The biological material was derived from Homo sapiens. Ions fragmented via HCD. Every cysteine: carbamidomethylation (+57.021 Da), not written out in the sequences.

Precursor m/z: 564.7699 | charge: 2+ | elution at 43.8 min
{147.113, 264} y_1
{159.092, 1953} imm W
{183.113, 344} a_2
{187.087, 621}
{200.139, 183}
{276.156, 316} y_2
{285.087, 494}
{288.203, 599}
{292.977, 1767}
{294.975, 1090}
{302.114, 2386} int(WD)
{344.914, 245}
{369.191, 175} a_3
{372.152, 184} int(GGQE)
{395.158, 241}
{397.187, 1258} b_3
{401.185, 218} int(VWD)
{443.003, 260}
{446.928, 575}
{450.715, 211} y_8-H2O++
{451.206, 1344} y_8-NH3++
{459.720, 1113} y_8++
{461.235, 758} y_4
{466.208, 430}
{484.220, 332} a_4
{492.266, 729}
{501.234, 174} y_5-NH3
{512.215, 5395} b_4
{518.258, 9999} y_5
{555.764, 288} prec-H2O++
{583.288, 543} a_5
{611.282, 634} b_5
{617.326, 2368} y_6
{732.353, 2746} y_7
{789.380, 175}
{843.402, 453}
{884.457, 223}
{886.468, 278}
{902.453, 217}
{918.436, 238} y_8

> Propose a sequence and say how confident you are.
[Gln->pyro-Glu]-QVWDVGGQEK
Est. probability: 99%

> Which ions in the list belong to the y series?
y1, y2, y4, y5, y6, y7 and y8.

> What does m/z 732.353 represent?
The annotation at m/z 732.353 is y_7, which stands for the last 7 residues (DVGGQEK), charge 1+.

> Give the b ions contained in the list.
b3, b4 and b5.

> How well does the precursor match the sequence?
From the calculated m/z, 564.7696, an error of +0.5 ppm follows.